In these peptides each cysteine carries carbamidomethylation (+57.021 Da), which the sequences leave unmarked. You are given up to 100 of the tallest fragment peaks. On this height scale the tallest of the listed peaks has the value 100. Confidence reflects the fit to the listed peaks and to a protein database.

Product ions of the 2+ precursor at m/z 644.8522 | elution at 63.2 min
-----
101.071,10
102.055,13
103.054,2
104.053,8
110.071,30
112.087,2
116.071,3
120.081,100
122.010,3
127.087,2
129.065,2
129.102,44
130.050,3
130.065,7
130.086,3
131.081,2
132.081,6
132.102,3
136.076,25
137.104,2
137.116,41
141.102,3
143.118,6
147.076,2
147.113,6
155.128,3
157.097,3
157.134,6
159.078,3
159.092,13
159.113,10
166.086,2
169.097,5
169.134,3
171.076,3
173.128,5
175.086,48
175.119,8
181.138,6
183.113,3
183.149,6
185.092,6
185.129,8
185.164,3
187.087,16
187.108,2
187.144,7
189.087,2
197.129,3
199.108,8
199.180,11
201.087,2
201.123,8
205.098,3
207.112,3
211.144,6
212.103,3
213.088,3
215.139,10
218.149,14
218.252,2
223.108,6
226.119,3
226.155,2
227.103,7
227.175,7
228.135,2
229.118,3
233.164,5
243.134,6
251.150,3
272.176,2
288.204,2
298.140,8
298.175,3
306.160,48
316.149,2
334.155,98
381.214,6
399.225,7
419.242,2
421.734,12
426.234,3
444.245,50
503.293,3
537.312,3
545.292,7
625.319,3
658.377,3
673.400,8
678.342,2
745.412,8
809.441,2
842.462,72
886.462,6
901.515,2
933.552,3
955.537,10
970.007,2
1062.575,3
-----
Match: FWIPSLTPEAK
Match confidence: secure, 99%
Alternatives: none
Modifications: none
Formula: C63H93N13O16
Theoretical neutral mass: 1287.6863 Da
Share of listed intensity explained: 59%
Taxon: Homo sapiens
Fragment annotation:
102.055,E immonium
120.081,F immonium
129.102,y(1)-H2O
130.086,y(1)-NH3
147.113,y(1)
157.097,internal PS-CO
159.092,W immonium
183.149,internal IP-CO
185.092,internal PS
187.144,internal LT-CO
197.129,internal LT-H2O
199.108,internal TP
201.087,internal EA
201.123,y(2)-NH3
211.144,internal IP
215.139,internal LT
218.149,y(2)
227.103,internal PE
298.140,internal PEA
298.175,internal IPS
306.160,a(2)
334.155,b(2)
399.225,internal PSLT
419.242,a(3)
421.734,y(8)++
426.234,y(4)-H2O
444.245,y(4)
545.292,y(5)
625.319,internal PSLTPE
658.377,y(6)
745.412,y(7)
842.462,y(8)
955.537,y(9)

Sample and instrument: Organism of origin: Homo sapiens. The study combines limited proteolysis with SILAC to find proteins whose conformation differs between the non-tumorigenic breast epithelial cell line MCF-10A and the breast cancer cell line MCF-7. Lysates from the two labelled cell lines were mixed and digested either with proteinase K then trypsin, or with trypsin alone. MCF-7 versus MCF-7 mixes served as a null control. The sample: strain: MCF-7; material: cell lysate; method: SILAC, Q Exactive; silac pair: MCF-7 vs MCF-7 control. Fragmentation mode: HCD.